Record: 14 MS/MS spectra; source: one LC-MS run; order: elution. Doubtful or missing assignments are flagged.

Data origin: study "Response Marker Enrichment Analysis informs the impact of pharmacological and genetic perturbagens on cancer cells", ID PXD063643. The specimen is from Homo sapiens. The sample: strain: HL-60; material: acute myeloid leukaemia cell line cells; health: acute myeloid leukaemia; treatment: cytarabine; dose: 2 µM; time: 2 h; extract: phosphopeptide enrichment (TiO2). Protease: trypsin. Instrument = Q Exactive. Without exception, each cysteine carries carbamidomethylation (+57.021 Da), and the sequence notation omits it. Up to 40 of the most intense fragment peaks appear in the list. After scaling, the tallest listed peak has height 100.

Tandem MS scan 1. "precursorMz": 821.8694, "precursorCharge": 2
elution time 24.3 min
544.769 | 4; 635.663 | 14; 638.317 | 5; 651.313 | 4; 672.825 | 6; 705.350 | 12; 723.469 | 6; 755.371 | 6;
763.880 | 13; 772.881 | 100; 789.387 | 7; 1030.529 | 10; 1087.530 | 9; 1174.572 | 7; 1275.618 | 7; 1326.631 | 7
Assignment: SIS(ph)TSGPLDKEDTGR
Estimated probability: 75%
Could also be: S(ph)ISTSGPLDKEDTGR (confidence 15%)
Taxon: Homo sapiens
Observed mass: 1641.724 Da
Fragment ions (top candidate):
544.769 | 4 <unknown>; 635.663 | 14 <unknown>; 638.317 | 5 <y12^2>; 651.313 | 4 <unknown>; 672.825 | 6 <y13-98^2>; 705.350 | 12 <y6>; 723.469 | 6 <unknown>; 755.371 | 6 <unknown>;
763.880 | 13 <unknown>; 772.881 | 100 <precursor-98^2>; 789.387 | 7 <unknown>; 1030.529 | 10 <y9>; 1087.530 | 9 <y10>; 1174.572 | 7 <y11>; 1275.618 | 7 <y12>; 1326.631 | 7 <unknown>

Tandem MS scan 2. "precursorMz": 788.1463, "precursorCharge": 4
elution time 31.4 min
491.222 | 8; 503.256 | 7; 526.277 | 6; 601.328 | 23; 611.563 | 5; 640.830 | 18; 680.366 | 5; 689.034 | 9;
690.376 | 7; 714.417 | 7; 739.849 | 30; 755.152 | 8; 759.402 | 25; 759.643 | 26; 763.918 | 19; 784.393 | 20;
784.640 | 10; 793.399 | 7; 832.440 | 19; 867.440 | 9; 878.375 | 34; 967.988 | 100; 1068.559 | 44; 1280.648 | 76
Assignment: QGRPSPTS(ph)PVKPSSPASKPDGPAELPLTDR
Estimated probability: 65%
Could also be: QGRPSPT(ph)SPVKPSSPASKPDGPAELPLTDR (confidence 10%); QGRPS(ph)PTSPVKPSSPASKPDGPAELPLTDR (confidence 10%); other (confidence 15%)
Taxon: Homo sapiens
Observed mass: 3148.556 Da
Fragment ions (top candidate):
491.222 | 8 <unknown>; 503.256 | 7 <unknown>; 526.277 | 6 <b5>; 601.328 | 23 <y5>; 611.563 | 5 <unknown>; 640.830 | 18 <y12^2>; 680.366 | 5 <unknown>; 689.034 | 9 <unknown>;
690.376 | 7 <unknown>; 714.417 | 7 <y6>; 739.849 | 30 <unknown>; 755.152 | 8 <unknown>; 759.402 | 25 <unknown>; 759.643 | 26 <unknown>; 763.918 | 19 <unknown>; 784.393 | 20 <unknown>;
784.640 | 10 <unknown>; 793.399 | 7 <b8-98>; 832.440 | 19 <y16^2>; 867.440 | 9 <y17-17^2>; 878.375 | 34 <unknown>; 967.988 | 100 <y19^2>; 1068.559 | 44 <y10>; 1280.648 | 76 <y12>

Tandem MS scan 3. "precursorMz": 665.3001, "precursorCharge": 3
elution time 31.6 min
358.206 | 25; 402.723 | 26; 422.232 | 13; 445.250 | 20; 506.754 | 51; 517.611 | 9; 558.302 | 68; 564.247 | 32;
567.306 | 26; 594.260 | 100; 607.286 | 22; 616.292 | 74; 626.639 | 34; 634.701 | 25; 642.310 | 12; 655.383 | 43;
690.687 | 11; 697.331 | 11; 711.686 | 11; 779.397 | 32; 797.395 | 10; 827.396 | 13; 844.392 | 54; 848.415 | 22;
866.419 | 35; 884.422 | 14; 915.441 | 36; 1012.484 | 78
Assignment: ELSKEDLS(ph)PAFDHSPNK
Estimated probability: 60%
Could also be: ELS(ph)KEDLSPAFDHSPNK (confidence 30%)
Taxon: Homo sapiens
Observed mass: 1992.878 Da
Fragment ions (top candidate):
358.206 | 25 <y3>; 402.723 | 26 <unknown>; 422.232 | 13 <unknown>; 445.250 | 20 <unknown>; 506.754 | 51 <y9^2>; 517.611 | 9 <unknown>; 558.302 | 68 <unknown>; 564.247 | 32 <unknown>;
567.306 | 26 <unknown>; 594.260 | 100 <unknown>; 607.286 | 22 <unknown>; 616.292 | 74 <unknown>; 626.639 | 34 <unknown>; 634.701 | 25 <unknown>; 642.310 | 12 <unknown>; 655.383 | 43 <unknown>;
690.687 | 11 <unknown>; 697.331 | 11 <y6>; 711.686 | 11 <unknown>; 779.397 | 32 <unknown>; 797.395 | 10 <b7-18>; 827.396 | 13 <y15-98^2>; 844.392 | 54 <y7>; 848.415 | 22 <unknown>;
866.419 | 35 <unknown>; 884.422 | 14 <b8-98>; 915.441 | 36 <y8>; 1012.484 | 78 <y9>

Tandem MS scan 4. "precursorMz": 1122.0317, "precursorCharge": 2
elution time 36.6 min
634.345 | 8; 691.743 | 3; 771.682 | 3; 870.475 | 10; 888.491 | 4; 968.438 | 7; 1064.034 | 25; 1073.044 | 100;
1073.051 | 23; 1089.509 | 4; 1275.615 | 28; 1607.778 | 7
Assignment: RLSS(ph)ASTGKPPLSVEDDFEK
Estimated probability: 15%
Could also be: RLS(ph)SASTGKPPLSVEDDFEK (confidence 15%); RLSSAS(ph)TGKPPLSVEDDFEK (confidence 15%); RLSSAST(ph)GKPPLSVEDDFEK (confidence 10%); other (confidence 45%)
Observed mass: 2242.049 Da
Fragment ions (top candidate):
634.345 | 8 <unknown>; 691.743 | 3 <unknown>; 771.682 | 3 <unknown>; 870.475 | 10 <b9-98>; 888.491 | 4 <unknown>; 968.438 | 7 <b9>; 1064.034 | 25 <unknown>; 1073.044 | 100 <precursor-98^2>;
1073.051 | 23 <unknown>; 1089.509 | 4 <unknown>; 1275.615 | 28 <y11>; 1607.778 | 7 <unknown>

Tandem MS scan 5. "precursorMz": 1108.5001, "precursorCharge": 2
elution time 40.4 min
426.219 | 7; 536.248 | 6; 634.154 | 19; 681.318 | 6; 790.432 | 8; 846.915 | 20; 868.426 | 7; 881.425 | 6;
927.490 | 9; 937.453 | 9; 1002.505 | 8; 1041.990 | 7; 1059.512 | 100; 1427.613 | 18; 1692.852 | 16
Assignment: DLQS(ph)PDFTTGFHSDKIEAK
Estimated probability: 60%
Could also be: other (confidence 40%)
Observed mass: 2214.986 Da
Fragment ions:
426.219 | 7 <unknown>; 536.248 | 6 <unknown>; 634.154 | 19 <unknown>; 681.318 | 6 <unknown>; 790.432 | 8 <y7>; 846.915 | 20 <y15^2>; 868.426 | 7 <unknown>; 881.425 | 6 <y16-98^2>;
927.490 | 9 <y8>; 937.453 | 9 <unknown>; 1002.505 | 8 <unknown>; 1041.990 | 7 <y18-18^2>; 1059.512 | 100 <precursor-98^2>; 1427.613 | 18 <unknown>; 1692.852 | 16 <y15>

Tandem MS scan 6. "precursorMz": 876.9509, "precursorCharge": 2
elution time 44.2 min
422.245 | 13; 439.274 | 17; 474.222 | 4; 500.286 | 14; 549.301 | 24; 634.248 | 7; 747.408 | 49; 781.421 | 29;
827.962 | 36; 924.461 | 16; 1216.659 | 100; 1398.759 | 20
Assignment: KQS(ph)LPATSIPTPASFK
Estimated probability: 90%
Calculated mass: 1751.8859 Da
Taxon: Homo sapiens
Observed mass: 1751.887 Da
Fragment ions:
422.245 | 13 <unknown>; 439.274 | 17 <b4-98>; 474.222 | 4 <unknown>; 500.286 | 14 <unknown>; 549.301 | 24 <y5>; 634.248 | 7 <unknown>; 747.408 | 49 <y7>; 781.421 | 29 <unknown>;
827.962 | 36 <precursor-98^2>; 924.461 | 16 <unknown>; 1216.659 | 100 <y12>; 1398.759 | 20 <y14-98>

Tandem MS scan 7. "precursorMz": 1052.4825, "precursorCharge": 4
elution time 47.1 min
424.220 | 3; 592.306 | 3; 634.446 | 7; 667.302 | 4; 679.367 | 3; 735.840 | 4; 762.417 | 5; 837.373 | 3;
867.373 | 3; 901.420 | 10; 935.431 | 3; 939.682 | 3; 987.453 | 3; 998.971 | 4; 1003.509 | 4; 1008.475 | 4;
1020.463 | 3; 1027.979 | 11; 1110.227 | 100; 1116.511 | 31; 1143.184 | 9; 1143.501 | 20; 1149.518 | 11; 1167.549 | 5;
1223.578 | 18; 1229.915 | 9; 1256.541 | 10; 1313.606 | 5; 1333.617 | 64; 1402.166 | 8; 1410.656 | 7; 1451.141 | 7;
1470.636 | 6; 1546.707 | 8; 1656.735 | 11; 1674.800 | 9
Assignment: SGPLS(ph)PAAVPGNQMPPRPPSGQSDSIMHPSMNQSSIAQDR
Estimated probability: 50%
Could also be: S(ph)GPLSPAAVPGNQMPPRPPSGQSDSIMHPSMNQSSIAQDR (confidence 10%); other (confidence 40%)
Observed mass: 4205.901 Da
Fragment ions (top candidate):
424.220 | 3 <b5-98>; 592.306 | 3 <b7-98>; 634.446 | 7 <unknown>; 667.302 | 4 <y12^2>; 679.367 | 3 <unknown>; 735.840 | 4 <y13^2>; 762.417 | 5 <b9-98>; 837.373 | 3 <unknown>;
867.373 | 3 <unknown>; 901.420 | 10 <y16^2>; 935.431 | 3 <unknown>; 939.682 | 3 <unknown>; 987.453 | 3 <unknown>; 998.971 | 4 <unknown>; 1003.509 | 4 <unknown>; 1008.475 | 4 <unknown>;
1020.463 | 3 <unknown>; 1027.979 | 11 <precursor-98^4>; 1110.227 | 100 <unknown>; 1116.511 | 31 <y31^3>; 1143.184 | 9 <unknown>; 1143.501 | 20 <unknown>; 1149.518 | 11 <y10>; 1167.549 | 5 <unknown>;
1223.578 | 18 <unknown>; 1229.915 | 9 <unknown>; 1256.541 | 10 <unknown>; 1313.606 | 5 <y24^2>; 1333.617 | 64 <y12>; 1402.166 | 8 <unknown>; 1410.656 | 7 <y26^2>; 1451.141 | 7 <unknown>;
1470.636 | 6 <unknown>; 1546.707 | 8 <unknown>; 1656.735 | 11 <unknown>; 1674.800 | 9 <unknown>

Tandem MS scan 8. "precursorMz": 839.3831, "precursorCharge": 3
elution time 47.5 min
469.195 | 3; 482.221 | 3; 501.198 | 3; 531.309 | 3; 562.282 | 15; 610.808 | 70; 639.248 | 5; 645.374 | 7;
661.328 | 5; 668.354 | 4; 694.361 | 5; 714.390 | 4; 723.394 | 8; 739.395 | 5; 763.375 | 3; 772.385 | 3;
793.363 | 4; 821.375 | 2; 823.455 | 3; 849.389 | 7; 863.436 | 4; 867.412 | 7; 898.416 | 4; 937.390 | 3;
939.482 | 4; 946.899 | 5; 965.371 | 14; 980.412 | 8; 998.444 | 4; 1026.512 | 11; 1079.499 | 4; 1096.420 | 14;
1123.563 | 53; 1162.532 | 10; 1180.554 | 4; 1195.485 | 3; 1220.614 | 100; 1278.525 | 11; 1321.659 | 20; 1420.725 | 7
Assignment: FHDTSS(ph)PLMVTPPSAEAHWAVR
Estimated probability: 55%
Could also be: FHDTS(ph)SPLMVTPPSAEAHWAVR (confidence 30%); other (confidence 15%)
Taxon: Homo sapiens
Observed mass: 2515.127 Da
Fragment ions (top candidate):
469.195 | 3 <unknown>; 482.221 | 3 <internal PPSAE>; 501.198 | 3 <unknown>; 531.309 | 3 <y4>; 562.282 | 15 <y10^2>; 610.808 | 70 <y11^2>; 639.248 | 5 <unknown>; 645.374 | 7 <unknown>;
661.328 | 5 <y12^2>; 668.354 | 4 <y5>; 694.361 | 5 <unknown>; 714.390 | 4 <unknown>; 723.394 | 8 <unknown>; 739.395 | 5 <y6>; 763.375 | 3 <unknown>; 772.385 | 3 <unknown>;
793.363 | 4 <unknown>; 821.375 | 2 <unknown>; 823.455 | 3 <unknown>; 849.389 | 7 <unknown>; 863.436 | 4 <unknown>; 867.412 | 7 <b8-98>; 898.416 | 4 <unknown>; 937.390 | 3 <unknown>;
939.482 | 4 <y8>; 946.899 | 5 <unknown>; 965.371 | 14 <b8>; 980.412 | 8 <unknown>; 998.444 | 4 <b9-98>; 1026.512 | 11 <y9>; 1079.499 | 4 <unknown>; 1096.420 | 14 <b9>;
1123.563 | 53 <y10>; 1162.532 | 10 <b21-18^2>; 1180.554 | 4 <unknown>; 1195.485 | 3 <b10>; 1220.614 | 100 <y11>; 1278.525 | 11 <b11-18>; 1321.659 | 20 <y12>; 1420.725 | 7 <y13>

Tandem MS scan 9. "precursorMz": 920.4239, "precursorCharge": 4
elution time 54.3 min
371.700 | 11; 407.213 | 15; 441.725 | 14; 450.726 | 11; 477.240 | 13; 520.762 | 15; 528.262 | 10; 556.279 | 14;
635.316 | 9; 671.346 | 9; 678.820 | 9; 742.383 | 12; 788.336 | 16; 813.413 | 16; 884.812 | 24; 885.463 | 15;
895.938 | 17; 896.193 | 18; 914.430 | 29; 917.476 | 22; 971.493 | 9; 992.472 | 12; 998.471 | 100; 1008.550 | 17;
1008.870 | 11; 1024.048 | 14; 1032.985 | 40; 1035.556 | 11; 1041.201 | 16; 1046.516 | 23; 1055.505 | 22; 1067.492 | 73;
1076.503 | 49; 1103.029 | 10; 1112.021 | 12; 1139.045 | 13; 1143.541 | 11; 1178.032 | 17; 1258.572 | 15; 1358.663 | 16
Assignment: RSTAPSAAASASASAAASS(ph)PAGGGAEALELLEHCGVCR
Estimated probability: 80%
Could also be: other (confidence 20%)
Observed mass: 3677.666 Da
Fragment ions:
371.700 | 11 <b8^2>; 407.213 | 15 <b9^2>; 441.725 | 14 <b10-18^2>; 450.726 | 11 <b10^2>; 477.240 | 13 <b11-18^2>; 520.762 | 15 <b12-18^2>; 528.262 | 10 <unknown>; 556.279 | 14 <b13-18^2>;
635.316 | 9 <b15-18^2>; 671.346 | 9 <b7>; 678.820 | 9 <unknown>; 742.383 | 12 <b8>; 788.336 | 16 <y6>; 813.413 | 16 <b9>; 884.812 | 24 <unknown>; 885.463 | 15 <unknown>;
895.938 | 17 <precursor-98^4>; 896.193 | 18 <precursor-98^4 13C>; 914.430 | 29 <y17^2>; 917.476 | 22 <unknown>; 971.493 | 9 <b11>; 992.472 | 12 <unknown>; 998.471 | 100 <y19^2>; 1008.550 | 17 <unknown>;
1008.870 | 11 <unknown>; 1024.048 | 14 <unknown>; 1032.985 | 40 <y20-98^2>; 1035.556 | 11 <unknown>; 1041.201 | 16 <unknown>; 1046.516 | 23 <unknown>; 1055.505 | 22 <unknown>; 1067.492 | 73 <unknown>;
1076.503 | 49 <y21-98^2>; 1103.029 | 10 <unknown>; 1112.021 | 12 <y22-98^2>; 1139.045 | 13 <unknown>; 1143.541 | 11 <y9>; 1178.032 | 17 <unknown>; 1258.572 | 15 <unknown>; 1358.663 | 16 <b16>

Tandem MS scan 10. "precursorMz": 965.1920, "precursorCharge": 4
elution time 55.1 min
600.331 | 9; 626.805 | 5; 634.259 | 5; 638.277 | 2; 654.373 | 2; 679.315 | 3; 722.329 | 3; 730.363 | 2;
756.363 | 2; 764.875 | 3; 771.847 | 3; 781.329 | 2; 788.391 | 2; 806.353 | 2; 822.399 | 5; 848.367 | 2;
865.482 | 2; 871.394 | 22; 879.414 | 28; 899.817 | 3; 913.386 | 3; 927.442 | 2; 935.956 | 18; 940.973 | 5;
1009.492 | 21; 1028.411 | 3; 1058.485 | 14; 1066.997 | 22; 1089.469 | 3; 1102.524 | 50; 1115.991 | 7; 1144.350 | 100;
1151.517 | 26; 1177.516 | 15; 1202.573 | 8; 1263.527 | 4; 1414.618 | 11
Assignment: TVKPVENKDDDDSIADFLNS(ph)DEEEDRVSLQNLK
Estimated probability: 70%
Could also be: TVKPVENKDDDDSIADFLNSDEEEDRVS(ph)LQNLK (confidence 20%)
Taxon: Homo sapiens
Observed mass: 3856.739 Da
Fragment ions (top candidate):
600.331 | 9 <unknown>; 626.805 | 5 <unknown>; 634.259 | 5 <unknown>; 638.277 | 2 <unknown>; 654.373 | 2 <b6>; 679.315 | 3 <unknown>; 722.329 | 3 <b13^2>; 730.363 | 2 <y12^2>;
756.363 | 2 <unknown>; 764.875 | 3 <unknown>; 771.847 | 3 <unknown>; 781.329 | 2 <unknown>; 788.391 | 2 <unknown>; 806.353 | 2 <unknown>; 822.399 | 5 <y14-98^2>; 848.367 | 2 <unknown>;
865.482 | 2 <unknown>; 871.394 | 22 <y14^2>; 879.414 | 28 <y15-98^2>; 899.817 | 3 <unknown>; 913.386 | 3 <unknown>; 927.442 | 2 <unknown>; 935.956 | 18 <y16-98^2>; 940.973 | 5 <unknown>;
1009.492 | 21 <y17-98^2>; 1028.411 | 3 <unknown>; 1058.485 | 14 <y17^2>; 1066.997 | 22 <y18-98^2>; 1089.469 | 3 <unknown>; 1102.524 | 50 <y19-98^2>; 1115.991 | 7 <y18^2>; 1144.350 | 100 <unknown>;
1151.517 | 26 <y19^2>; 1177.516 | 15 <unknown>; 1202.573 | 8 <y21-98^2>; 1263.527 | 4 <unknown>; 1414.618 | 11 <unknown>

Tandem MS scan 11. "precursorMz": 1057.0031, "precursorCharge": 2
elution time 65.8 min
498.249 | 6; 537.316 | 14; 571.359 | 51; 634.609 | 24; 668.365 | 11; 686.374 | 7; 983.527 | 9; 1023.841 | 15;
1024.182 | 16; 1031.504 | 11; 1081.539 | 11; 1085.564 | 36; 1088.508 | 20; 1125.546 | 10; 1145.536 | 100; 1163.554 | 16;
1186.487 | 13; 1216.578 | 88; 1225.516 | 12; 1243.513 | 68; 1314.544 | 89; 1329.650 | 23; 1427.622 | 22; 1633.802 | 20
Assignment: SGSIVELIAGGGSSCS(ph)PVLSR
Estimated probability: 65%
Could also be: SGSIVELIAGGGSS(ph)CSPVLSR (confidence 15%); SGSIVELIAGGGS(ph)SCSPVLSR (confidence 5%)
Taxon: Homo sapiens
Observed mass: 2111.992 Da
Fragment ions (top candidate):
498.249 | 6 <unknown>; 537.316 | 14 <unknown>; 571.359 | 51 <y5>; 634.609 | 24 <unknown>; 668.365 | 11 <b7-18>; 686.374 | 7 <b7>; 983.527 | 9 <unknown>; 1023.841 | 15 <unknown>;
1024.182 | 16 <unknown>; 1031.504 | 11 <y10-98>; 1081.539 | 11 <unknown>; 1085.564 | 36 <unknown>; 1088.508 | 20 <y11-98>; 1125.546 | 10 <unknown>; 1145.536 | 100 <y12-98>; 1163.554 | 16 <unknown>;
1186.487 | 13 <y11>; 1216.578 | 88 <y13-98>; 1225.516 | 12 <y12-18>; 1243.513 | 68 <y12>; 1314.544 | 89 <y13>; 1329.650 | 23 <y14-98>; 1427.622 | 22 <y14>; 1633.802 | 20 <unknown>

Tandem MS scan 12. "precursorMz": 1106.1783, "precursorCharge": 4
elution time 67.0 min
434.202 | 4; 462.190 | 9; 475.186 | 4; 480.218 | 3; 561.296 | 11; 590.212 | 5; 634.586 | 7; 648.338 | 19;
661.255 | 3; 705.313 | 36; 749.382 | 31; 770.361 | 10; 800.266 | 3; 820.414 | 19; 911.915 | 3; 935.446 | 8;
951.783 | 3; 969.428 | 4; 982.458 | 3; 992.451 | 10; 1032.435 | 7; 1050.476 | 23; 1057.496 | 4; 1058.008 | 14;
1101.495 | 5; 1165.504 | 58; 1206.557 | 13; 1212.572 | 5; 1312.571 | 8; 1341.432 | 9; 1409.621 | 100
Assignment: TQSYPTDWS(ph)DDESNNPFSSTDANGDSNPFDDDATSGTEVR
Estimated probability: 15%
Could also be: TQSYPTDWSDDES(ph)NNPFSSTDANGDSNPFDDDATSGTEVR (confidence 15%); TQSYPTDWSDDESNNPFSS(ph)TDANGDSNPFDDDATSGTEVR (confidence 15%); TQSYPTDWSDDESNNPFS(ph)STDANGDSNPFDDDATSGTEVR (confidence 15%); other (confidence 40%)
Observed mass: 4420.684 Da
Fragment ions (top candidate):
434.202 | 4 <unknown>; 462.190 | 9 <unknown>; 475.186 | 4 <internal PFDD>; 480.218 | 3 <b4>; 561.296 | 11 <y5>; 590.212 | 5 <internal PFDDD>; 634.586 | 7 <unknown>; 648.338 | 19 <y6>;
661.255 | 3 <unknown>; 705.313 | 36 <y13^2>; 749.382 | 31 <y7>; 770.361 | 10 <unknown>; 800.266 | 3 <unknown>; 820.414 | 19 <y8>; 911.915 | 3 <unknown>; 935.446 | 8 <y9>;
951.783 | 3 <unknown>; 969.428 | 4 <unknown>; 982.458 | 3 <unknown>; 992.451 | 10 <unknown>; 1032.435 | 7 <unknown>; 1050.476 | 23 <y10>; 1057.496 | 4 <unknown>; 1058.008 | 14 <unknown>;
1101.495 | 5 <unknown>; 1165.504 | 58 <y11>; 1206.557 | 13 <unknown>; 1212.572 | 5 <unknown>; 1312.571 | 8 <y12>; 1341.432 | 9 <unknown>; 1409.621 | 100 <y13>

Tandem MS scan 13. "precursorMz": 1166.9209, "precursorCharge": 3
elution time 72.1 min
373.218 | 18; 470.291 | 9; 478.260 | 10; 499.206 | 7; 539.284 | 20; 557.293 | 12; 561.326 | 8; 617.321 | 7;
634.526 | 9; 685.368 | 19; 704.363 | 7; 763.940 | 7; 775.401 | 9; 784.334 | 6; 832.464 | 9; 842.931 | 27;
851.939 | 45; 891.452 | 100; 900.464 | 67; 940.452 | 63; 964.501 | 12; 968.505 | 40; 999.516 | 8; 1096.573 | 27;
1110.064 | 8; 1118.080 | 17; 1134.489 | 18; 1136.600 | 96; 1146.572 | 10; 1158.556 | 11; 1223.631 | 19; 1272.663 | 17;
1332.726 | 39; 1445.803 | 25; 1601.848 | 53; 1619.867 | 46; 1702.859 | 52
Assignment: KILDPNTGEPAPVLSS(ph)PPPADVSTFLAFPSPEK
Estimated probability: 55%
Could also be: KILDPNTGEPAPVLS(ph)SPPPADVSTFLAFPSPEK (confidence 15%); KILDPNTGEPAPVLSSPPPADVST(ph)FLAFPSPEK (confidence 15%); KILDPNTGEPAPVLSSPPPADVS(ph)TFLAFPSPEK (confidence 5%)
Taxon: Homo sapiens
Observed mass: 3497.741 Da
Fragment ions (top candidate):
373.218 | 18 <unknown>; 470.291 | 9 <b4>; 478.260 | 10 <unknown>; 499.206 | 7 <unknown>; 539.284 | 20 <y5-18>; 557.293 | 12 <y5>; 561.326 | 8 <unknown>; 617.321 | 7 <b12^2>;
634.526 | 9 <unknown>; 685.368 | 19 <unknown>; 704.363 | 7 <y6>; 763.940 | 7 <unknown>; 775.401 | 9 <y7>; 784.334 | 6 <unknown>; 832.464 | 9 <unknown>; 842.931 | 27 <y16-18^2>;
851.939 | 45 <y16^2>; 891.452 | 100 <y17-18^2>; 900.464 | 67 <y17^2>; 940.452 | 63 <unknown>; 964.501 | 12 <unknown>; 968.505 | 40 <b9>; 999.516 | 8 <unknown>; 1096.573 | 27 <unknown>;
1110.064 | 8 <unknown>; 1118.080 | 17 <unknown>; 1134.489 | 18 <unknown>; 1136.600 | 96 <b11>; 1146.572 | 10 <unknown>; 1158.556 | 11 <unknown>; 1223.631 | 19 <y11>; 1272.663 | 17 <unknown>;
1332.726 | 39 <b13>; 1445.803 | 25 <b14>; 1601.848 | 53 <b16-98>; 1619.867 | 46 <unknown>; 1702.859 | 52 <y16>

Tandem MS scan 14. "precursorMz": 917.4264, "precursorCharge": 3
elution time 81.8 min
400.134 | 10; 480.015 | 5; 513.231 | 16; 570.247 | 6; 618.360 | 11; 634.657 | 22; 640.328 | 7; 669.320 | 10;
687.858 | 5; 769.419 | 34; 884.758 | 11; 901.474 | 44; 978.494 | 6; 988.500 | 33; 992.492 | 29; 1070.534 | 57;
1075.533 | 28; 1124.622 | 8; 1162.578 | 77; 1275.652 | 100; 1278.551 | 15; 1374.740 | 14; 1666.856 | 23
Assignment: SES(ph)GGLGVSMVEYVLSSSPADKLDSR
Estimated probability: 60%
Could also be: S(ph)ESGGLGVSMVEYVLSSSPADKLDSR (confidence 30%)
Taxon: Homo sapiens
Observed mass: 2749.257 Da
Fragment ions (top candidate):
400.134 | 10 <unknown>; 480.015 | 5 <unknown>; 513.231 | 16 <b6-98>; 570.247 | 6 <b7-98>; 618.360 | 11 <y5>; 634.657 | 22 <unknown>; 640.328 | 7 <internal PADKLD>; 669.320 | 10 <b8-98>;
687.858 | 5 <y13^2>; 769.419 | 34 <unknown>; 884.758 | 11 <precursor-98^3>; 901.474 | 44 <y8>; 978.494 | 6 <unknown>; 988.500 | 33 <y9>; 992.492 | 29 <y18^2>; 1070.534 | 57 <y20^2>;
1075.533 | 28 <y10>; 1124.622 | 8 <unknown>; 1162.578 | 77 <y11>; 1275.652 | 100 <y12>; 1278.551 | 15 <b13-98>; 1374.740 | 14 <y13>; 1666.856 | 23 <y15>